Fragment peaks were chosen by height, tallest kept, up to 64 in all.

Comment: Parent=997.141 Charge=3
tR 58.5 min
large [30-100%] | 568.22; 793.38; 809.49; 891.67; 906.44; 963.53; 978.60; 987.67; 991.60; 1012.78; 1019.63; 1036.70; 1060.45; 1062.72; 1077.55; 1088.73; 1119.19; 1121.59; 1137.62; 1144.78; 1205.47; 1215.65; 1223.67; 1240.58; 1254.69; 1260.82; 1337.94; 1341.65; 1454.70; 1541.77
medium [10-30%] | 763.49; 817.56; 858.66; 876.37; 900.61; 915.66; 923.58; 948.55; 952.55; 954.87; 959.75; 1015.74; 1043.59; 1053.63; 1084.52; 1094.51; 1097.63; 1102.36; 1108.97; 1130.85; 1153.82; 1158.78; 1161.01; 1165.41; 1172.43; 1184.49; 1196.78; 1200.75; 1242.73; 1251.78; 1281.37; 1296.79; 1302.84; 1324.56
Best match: TQHNTLNPIWNESLTYNGITAEDMAR, good
Bonds covered: 9 of 25 | Protein: Double C2-like domain-containing protein alpha (DOC2A, A0A6J0U5J0) | Protein positions: 137-162
Assignments: y12+ (1341.65); y10+ (1077.55); y11+ (1240.58); y7+ (793.38); b9+ (1019.63); b7+ (809.49); y9+ (963.53); y14+ (1541.77); y8+ or b8+ (906.44); y13+ (1454.70); y12-NH3+ (1324.56)

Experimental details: The biological material was derived from Pogona vitticeps. The digest was prepared with trypsin. The mass spectrometer was Orbitrap Fusion Lumos. MS2 resolution: low (0.5 m/z tolerance).